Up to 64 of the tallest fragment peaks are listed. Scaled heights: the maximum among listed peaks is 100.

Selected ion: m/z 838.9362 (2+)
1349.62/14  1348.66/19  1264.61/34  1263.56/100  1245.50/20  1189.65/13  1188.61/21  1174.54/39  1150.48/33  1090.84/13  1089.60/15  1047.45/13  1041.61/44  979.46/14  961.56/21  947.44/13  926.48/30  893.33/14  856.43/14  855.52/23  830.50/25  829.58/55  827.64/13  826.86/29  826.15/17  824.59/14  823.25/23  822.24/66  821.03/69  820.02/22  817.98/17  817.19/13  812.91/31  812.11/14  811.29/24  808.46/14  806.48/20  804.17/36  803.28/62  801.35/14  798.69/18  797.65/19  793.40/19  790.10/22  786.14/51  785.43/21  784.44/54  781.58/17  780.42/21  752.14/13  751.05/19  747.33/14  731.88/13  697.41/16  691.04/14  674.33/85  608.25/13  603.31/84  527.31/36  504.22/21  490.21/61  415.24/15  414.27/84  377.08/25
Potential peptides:
1) ISGAC[Carbamidomethyl]FDAASGIIPGLK: 99%
PTMs: carbamidomethylation on C5 | Chemical formula: C74H121N19O23S | Calculated mass: 1675.8603 Da | Precursor error: -1.5 ppm | Explained intensity: 37% | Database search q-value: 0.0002
Peaks accounted for:
1349.62/14 [y13 13C]  1348.66/19 [y13]  1264.61/34 [b13 13C]  1263.56/100 [b13]  1245.50/20 [b13-H2O]  1189.65/13 [y12 13C]  1188.61/21 [y12]  1174.54/39 [?]  1150.48/33 [b12]  1090.84/13 [?]  1089.60/15 [?]  1047.45/13 [?]  1041.61/44 [y11]  979.46/14 [?]  961.56/21 [?]  947.44/13 [?]  926.48/30 [y10]  893.33/14 [b9]  856.43/14 [y9 13C]  855.52/23 [y9]  830.50/25 [?]  829.58/55 [prec-H2O++]  827.64/13 [?]  826.86/29 [?]  826.15/17 [?]  824.59/14 [?]  823.25/23 [?]  822.24/66 [?]  821.03/69 [?]  820.02/22 [?]  817.98/17 [?]  817.19/13 [?]  812.91/31 [?]  812.11/14 [?]  811.29/24 [?]  808.46/14 [?]  806.48/20 [?]  804.17/36 [?]  803.28/62 [?]  801.35/14 [?]  798.69/18 [?]  797.65/19 [?]  793.40/19 [?]  790.10/22 [?]  786.14/51 [?]  785.43/21 [y8 13C]  784.44/54 [y8]  781.58/17 [?]  780.42/21 [?]  752.14/13 [?]  751.05/19 [?]  747.33/14 [?]  731.88/13 [?]  697.41/16 [y7]  691.04/14 [?]  674.33/85 [?]  608.25/13 [a6]  603.31/84 [?]  527.31/36 [y5]  504.22/21 [?]  490.21/61 [?]  415.24/15 [y4 13C]  414.27/84 [y4]  377.08/25 [?]

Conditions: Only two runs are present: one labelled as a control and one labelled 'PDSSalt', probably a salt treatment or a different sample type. Proteolytic enzyme: trypsin. Fragmentation mode: CID. Fragments were measured at unit resolution, so match them within 0.5 m/z.